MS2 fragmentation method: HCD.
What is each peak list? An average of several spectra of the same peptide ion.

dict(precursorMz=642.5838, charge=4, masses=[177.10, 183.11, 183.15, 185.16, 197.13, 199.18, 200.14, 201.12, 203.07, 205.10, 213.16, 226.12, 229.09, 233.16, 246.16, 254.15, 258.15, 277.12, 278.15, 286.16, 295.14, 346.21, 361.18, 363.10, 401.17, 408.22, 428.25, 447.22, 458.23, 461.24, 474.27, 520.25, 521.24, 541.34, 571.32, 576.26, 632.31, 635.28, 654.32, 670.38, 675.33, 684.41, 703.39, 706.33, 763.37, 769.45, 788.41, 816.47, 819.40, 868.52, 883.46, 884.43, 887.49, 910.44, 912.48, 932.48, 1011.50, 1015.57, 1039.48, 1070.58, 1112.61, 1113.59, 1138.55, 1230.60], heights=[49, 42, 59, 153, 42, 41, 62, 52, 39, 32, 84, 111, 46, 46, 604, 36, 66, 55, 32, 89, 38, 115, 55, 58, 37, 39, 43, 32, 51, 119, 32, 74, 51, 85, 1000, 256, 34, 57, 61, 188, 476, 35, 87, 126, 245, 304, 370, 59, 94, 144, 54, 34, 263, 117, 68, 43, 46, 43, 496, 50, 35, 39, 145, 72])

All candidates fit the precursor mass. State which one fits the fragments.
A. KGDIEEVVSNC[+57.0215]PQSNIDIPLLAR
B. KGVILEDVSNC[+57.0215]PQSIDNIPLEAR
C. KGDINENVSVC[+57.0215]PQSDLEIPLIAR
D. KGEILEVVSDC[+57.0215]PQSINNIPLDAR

Answer: D, KGEILEVVSDC[+57.0215]PQSINNIPLDAR.

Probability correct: 99%
Ions assigned: y5+ (571.32), y2+ (246.16), b7+ (769.45), b14-NH3++ (763.37), b6+ (670.38), b8+ (868.52), int(PQ) (226.12), y5++ (286.16), b5+ (541.34), b11+ (1230.60), y8+ (912.48), int(PQSINN) (654.32), int(SDC[+57.0215]) (363.10), y3+ (361.18), int(SI) (201.12), b10+ (1070.58), int(NN) (229.09), b4+ (428.25), int(SI-H2O) (183.11), int(SD) (203.07), y10+ iso1 (1113.59), y10+ (1112.61), y6+ (684.41), y4+ (474.27)